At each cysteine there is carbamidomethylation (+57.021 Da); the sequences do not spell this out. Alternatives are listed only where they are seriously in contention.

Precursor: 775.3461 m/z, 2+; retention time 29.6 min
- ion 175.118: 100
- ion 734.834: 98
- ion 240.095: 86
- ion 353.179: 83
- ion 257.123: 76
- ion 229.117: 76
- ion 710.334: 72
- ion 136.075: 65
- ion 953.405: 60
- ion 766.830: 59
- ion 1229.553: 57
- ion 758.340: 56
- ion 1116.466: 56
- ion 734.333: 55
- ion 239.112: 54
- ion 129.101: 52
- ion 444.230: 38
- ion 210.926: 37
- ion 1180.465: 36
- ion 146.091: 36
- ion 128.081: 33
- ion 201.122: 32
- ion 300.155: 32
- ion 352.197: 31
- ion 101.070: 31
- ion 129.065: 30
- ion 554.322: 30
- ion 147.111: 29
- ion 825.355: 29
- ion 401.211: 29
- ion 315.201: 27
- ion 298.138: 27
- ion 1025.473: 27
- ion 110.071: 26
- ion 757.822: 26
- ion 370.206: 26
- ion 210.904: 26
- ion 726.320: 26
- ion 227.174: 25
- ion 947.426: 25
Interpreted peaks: {"175.12": "y1 +R", "1180.47": "y8", "257.12": "b2 +QQ", "370.21": "b3 +L", "710.33": "y5-CH4SO", "239.11": "b2-H2O", "240.10": "b2-NH3", "352.20": "b3-H2O", "353.18": "b3-NH3", "758.34": "b6-H2O", "101.07": "a1", "766.83": "precursor-NH3++", "110.07": "H immonium", "136.08": "Y immonium"}
Assignment: QQLYQDHEWM[+15.9949]R
Assignment confidence: 0.90
Mods: oxidation on M10
Calculated mass: 1548.6780 Da
Matched intensity: 44%
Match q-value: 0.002

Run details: Enzyme: trypsin. Measured on Q Exactive HF-X.